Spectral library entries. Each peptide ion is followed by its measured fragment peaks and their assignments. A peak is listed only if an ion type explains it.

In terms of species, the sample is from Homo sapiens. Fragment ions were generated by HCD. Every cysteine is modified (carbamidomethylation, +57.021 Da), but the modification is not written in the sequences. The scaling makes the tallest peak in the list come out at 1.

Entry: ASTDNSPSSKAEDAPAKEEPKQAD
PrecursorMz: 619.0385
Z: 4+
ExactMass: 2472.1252
mz: [131.081, 134.045, 141.066, 159.076, 205.082, 242.114, 297.192, 315.129, 316.114, 333.140, 400.219, 472.737, 555.281, 556.781, 558.289, 592.304, 600.300, 633.310, 687.331, 700.341, 816.375, 949.461, 949.961, 1015.501, 1112.554]
intensity: [0.80, 0.34, 0.21, 0.76, 0.21, 0.30, 0.21, 0.29, 0.20, 0.31, 0.30, 0.22, 0.22, 0.41, 1.00, 0.46, 0.20, 0.38, 0.19, 0.21, 0.19, 0.28, 0.52, 0.21, 0.44]
ion: ["a2", "y1", "b2-H2O", "b2", "y2", "b3-H2O", "PAK internal", "y3-H2O", "y3-NH3", "y3", "PSSK internal", "y8++", "PAKEE internal", "y10++", "y5", "y11++", "PSSKAE internal", "y18+++", "y6", "y20+++", "y7", "y18++", "y18++ iso1", "y9", "y10"]
Certainty: almost certain